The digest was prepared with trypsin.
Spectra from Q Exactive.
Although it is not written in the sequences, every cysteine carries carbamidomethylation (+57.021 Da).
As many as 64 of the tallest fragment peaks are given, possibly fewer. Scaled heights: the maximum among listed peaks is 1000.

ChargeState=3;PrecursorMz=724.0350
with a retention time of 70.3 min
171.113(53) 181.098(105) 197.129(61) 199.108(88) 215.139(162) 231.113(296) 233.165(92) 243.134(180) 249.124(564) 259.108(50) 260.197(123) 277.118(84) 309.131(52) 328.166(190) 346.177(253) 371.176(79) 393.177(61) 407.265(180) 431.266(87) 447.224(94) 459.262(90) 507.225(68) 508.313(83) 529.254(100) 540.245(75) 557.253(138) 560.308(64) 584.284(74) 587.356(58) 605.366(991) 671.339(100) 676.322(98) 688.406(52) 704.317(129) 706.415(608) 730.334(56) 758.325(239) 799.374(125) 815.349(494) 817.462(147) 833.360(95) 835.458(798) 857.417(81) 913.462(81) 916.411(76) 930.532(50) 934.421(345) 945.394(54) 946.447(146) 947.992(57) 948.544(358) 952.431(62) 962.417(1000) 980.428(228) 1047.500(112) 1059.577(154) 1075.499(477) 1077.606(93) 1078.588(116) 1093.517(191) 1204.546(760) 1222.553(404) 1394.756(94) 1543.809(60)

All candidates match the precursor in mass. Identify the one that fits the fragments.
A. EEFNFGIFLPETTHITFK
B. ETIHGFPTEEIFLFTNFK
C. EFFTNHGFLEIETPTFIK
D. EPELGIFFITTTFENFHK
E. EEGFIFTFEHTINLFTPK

C (EFFTNHGFLEIETPTFIK).

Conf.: very strong
Fragment annotation: int TP-CO 171.113, int TP-H2O 181.098, int TP 199.108, int LE-CO 215.139, int LE 243.134, a(2) 249.124, b(2)-H2O 259.108, y(2) 260.197, b(2) 277.118, int NHG 309.131, int PTF-H2O 328.166, int PTF 346.177, y(3) 407.265, int GFLE 447.224, int PTFI 459.262, b(4)-H2O 507.225, y(4) 508.313, y(5)-H2O 587.356, y(5) 605.366, y(6)-H2O 688.406, y(6) 706.415, b(6)-H2O 758.325, b(7)-H2O 815.349, b(7) 833.360, y(7) 835.458, y(8)-H2O 930.532, y(8) 948.544, a(8) 952.431, b(8)-H2O 962.417, b(8) 980.428, y(9)-H2O 1059.577, b(9)-H2O 1075.499, b(9) 1093.517, b(10)-H2O 1204.546, b(10) 1222.553, y(12) 1394.756